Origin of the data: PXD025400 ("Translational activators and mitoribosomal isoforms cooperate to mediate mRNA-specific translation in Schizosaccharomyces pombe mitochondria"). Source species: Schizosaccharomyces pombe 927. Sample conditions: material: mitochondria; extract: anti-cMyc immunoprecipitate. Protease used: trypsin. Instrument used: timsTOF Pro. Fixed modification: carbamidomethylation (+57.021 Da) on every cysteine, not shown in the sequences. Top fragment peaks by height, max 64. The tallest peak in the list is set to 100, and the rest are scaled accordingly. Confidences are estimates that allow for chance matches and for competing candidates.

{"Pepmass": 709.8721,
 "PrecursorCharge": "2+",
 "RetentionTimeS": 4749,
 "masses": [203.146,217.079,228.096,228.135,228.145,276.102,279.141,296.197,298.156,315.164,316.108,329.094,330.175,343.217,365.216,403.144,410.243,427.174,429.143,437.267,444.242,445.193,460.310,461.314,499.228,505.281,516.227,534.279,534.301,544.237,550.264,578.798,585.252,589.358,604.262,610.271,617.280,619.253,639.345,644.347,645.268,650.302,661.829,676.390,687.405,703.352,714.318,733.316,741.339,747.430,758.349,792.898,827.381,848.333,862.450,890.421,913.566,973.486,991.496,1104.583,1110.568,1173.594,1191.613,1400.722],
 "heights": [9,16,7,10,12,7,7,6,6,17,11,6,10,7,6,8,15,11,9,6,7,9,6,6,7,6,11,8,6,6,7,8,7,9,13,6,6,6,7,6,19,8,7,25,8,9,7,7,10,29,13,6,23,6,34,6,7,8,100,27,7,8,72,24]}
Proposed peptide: NLSIEDASEILSK, secure
Modifications: none
Monoisotopic mass: 1417.7300 Da
Bonds covered: 8 of 12
Species: Schizosaccharomyces pombe
Precursor neutral mass: 1417.730 Da
Order not fixed by the main ion series: N1-L2, I10-K13
Fragment annotation: b2 228.135; b3 315.164; y7-H2O++ 365.216; int EDAS 403.144; b4-H2O 410.243; int SIED 445.193; y4 460.310; y5 589.358; y12-NH3++ 644.347; y6 676.390; y7 747.430; y8 862.450; y9-H2O 973.486; y9 991.496; y10 1104.583; y11-H2O 1173.594; y11 1191.613